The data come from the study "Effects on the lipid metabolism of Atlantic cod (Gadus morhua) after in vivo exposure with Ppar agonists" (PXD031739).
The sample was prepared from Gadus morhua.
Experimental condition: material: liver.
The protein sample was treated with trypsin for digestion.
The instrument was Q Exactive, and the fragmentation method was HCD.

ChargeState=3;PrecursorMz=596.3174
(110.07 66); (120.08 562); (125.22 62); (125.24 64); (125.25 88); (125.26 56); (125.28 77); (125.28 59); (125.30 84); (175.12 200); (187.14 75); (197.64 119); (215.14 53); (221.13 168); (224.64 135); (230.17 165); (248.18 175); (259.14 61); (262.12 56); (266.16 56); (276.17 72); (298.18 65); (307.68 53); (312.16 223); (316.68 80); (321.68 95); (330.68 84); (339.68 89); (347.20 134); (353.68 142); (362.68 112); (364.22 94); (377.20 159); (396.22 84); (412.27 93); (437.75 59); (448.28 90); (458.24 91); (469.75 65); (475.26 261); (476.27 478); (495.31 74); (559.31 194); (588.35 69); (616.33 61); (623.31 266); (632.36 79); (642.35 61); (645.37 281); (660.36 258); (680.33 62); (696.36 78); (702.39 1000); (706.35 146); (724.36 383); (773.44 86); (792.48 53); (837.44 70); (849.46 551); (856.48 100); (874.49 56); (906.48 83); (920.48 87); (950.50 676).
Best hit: (+229.16)-M(+15.99)VM(+15.99)TLTFGGIQATR
Assignment confidence: 99%
PTMs: a TMT 6/10/11-plex tag on the N-terminus, oxidation on M1 and oxidation on M3
Theoretical neutral mass: 1785.9320 Da
Share of listed intensity explained: 69%
Bond coverage: 13 of 13
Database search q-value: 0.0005
Source protein: Cellular retinoic acid-binding protein 1 (fabp7a, A0A8C5F734)
Location: 114-127
Protein's organism: Gadus morhua
Order not fixed by the main ion series: none
Matched peaks: 120.08: immonium F, 175.12: y1, 187.14: internal TL-CO, 215.14: internal TL, 230.17: tag ion, 259.14: y2-NH3, 262.12: internal FGG, 276.17: y2, 347.20: y3, 377.20: b1, 412.27: b2-CH4SO, 448.28: a2, 458.24: y4-NH3, 475.26: y4, 476.27: b2, 559.31: b3-CH4SO, 588.35: y5, 623.31: b3, 645.37: y6, 660.36: b4-CH4SO, 696.36: a4, 702.39: y7, 706.35: b4-H2O, 724.36: b4, 773.44: b5-CH4SO, 837.44: b5, 849.46: y8, 874.49: b6-CH4SO, 920.48: b6-H2O, 950.50: y9